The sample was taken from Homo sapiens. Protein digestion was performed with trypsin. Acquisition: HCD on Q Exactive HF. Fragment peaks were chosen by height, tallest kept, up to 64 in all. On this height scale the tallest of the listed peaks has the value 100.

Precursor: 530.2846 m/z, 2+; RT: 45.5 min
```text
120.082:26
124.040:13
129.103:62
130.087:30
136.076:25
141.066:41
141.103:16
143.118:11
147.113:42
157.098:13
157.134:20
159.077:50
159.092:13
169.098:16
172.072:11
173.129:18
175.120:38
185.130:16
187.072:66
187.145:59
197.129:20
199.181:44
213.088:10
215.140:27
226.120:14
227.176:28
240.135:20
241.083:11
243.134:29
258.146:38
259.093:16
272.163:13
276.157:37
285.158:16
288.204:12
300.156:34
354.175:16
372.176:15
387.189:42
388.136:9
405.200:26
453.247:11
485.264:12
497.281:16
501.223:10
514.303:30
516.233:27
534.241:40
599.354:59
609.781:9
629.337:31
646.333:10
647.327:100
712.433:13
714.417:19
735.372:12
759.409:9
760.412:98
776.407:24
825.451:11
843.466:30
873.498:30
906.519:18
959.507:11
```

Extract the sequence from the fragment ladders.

The uncharged mass of the precursor at m/z 530.2846 (2+) is 1058.555 Da.

Take water plus a proton (19.018) as the start and read the y series from the C-terminus:
y1 147.113: +128.095 = K
y2 276.157: +129.044 = E
y3 405.200: +129.043 = E
y4 534.241: +129.041 = E
y5 647.327: +113.086 = L/I
y6 760.412: +113.085 = L/I
y7 873.498: +113.086 = L/I
Remainder from the last y ion to MH+: 186.06 = a gap that could be W, or A + D, or E + G

Starting from a proton (1.007), the b series reads from the N-terminus:
b 187.072: +186.065 = a gap that could be W, or A + D, or E + G
b 300.156: +113.084 = L/I

Partial sequence: {186.065}LLLEEEK. Mass does not tell L from I, so L stands for either.

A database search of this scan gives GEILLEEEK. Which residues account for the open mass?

GE weighs 186.064, for the gap of 186.065.
Calculated mass 1058.550 Da; observed 1058.555 Da.

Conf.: 99%
Labelled peaks: 129.103 y1-H2O, 130.087 y1-NH3, 147.113 y1, 159.077 a2, 187.072 b2, 258.146 y2-H2O, 272.163 a3, 276.157 y2, 300.156 b3, 372.176 int LEE, 387.189 y3-H2O, 388.136 int EEE, 405.200 y3, 485.264 int LLEE, 501.223 int LEEE, 516.233 y4-H2O, 534.241 y4, 647.327 y5, 760.412 y6, 873.498 y7